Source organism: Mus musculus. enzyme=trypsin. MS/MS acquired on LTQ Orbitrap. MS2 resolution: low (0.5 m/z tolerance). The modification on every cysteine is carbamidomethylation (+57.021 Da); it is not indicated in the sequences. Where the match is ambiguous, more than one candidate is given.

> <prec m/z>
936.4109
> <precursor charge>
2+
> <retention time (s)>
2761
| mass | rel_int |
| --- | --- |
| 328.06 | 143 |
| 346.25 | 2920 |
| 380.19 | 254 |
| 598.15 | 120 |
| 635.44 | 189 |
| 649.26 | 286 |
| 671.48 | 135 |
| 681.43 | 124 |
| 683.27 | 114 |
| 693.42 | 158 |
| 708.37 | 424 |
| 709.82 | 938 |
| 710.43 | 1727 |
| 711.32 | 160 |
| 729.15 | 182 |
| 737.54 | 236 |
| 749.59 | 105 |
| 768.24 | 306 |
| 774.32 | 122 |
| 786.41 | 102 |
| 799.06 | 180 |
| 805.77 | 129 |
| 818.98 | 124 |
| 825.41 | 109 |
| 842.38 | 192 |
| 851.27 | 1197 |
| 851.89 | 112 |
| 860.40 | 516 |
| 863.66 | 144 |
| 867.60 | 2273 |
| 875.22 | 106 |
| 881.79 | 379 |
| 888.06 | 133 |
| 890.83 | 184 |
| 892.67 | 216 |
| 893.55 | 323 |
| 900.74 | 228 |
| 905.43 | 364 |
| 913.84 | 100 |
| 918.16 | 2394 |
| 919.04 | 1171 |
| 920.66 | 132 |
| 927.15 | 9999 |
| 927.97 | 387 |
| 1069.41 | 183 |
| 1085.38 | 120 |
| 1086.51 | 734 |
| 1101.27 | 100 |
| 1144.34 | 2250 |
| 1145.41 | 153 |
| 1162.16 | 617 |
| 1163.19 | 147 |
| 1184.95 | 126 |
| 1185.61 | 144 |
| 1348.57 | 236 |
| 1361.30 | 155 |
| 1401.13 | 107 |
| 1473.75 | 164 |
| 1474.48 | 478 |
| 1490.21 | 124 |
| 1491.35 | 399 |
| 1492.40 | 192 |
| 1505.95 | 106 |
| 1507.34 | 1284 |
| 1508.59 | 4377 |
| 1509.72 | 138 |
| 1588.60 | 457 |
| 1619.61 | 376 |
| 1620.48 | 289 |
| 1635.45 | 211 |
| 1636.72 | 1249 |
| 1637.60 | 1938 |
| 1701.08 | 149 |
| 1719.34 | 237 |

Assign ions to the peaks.
y3 +NLK(+6) = 380.19; y6 +CGI = 710.43; y9 +CTD = 1086.51; y11 +YV = 1348.57; y12 +C = 1508.59; y13 +E = 1637.60; y14(2+) +P = 867.60; b9 = 1162.16; b14(2+) = 860.40; y13-18 = 1619.61; b3-18 = 346.25; b6-18 = 768.24; b9-18 = 1144.34; b12-18 = 1474.48; b13-18 = 1588.60; b14-18(2+) = 851.27; a7 = 918.16; parent-18(2+) = 927.15; y6 M+1 = 711.32; b9-18 M+1 = 1145.41; b9 M+1 = 1163.19; y12 M+1 = 1509.72; y13-18 M+1 = 1620.48

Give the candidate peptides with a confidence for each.
HPECYVCTDCGINLK(+6)
Confidence in the match: secure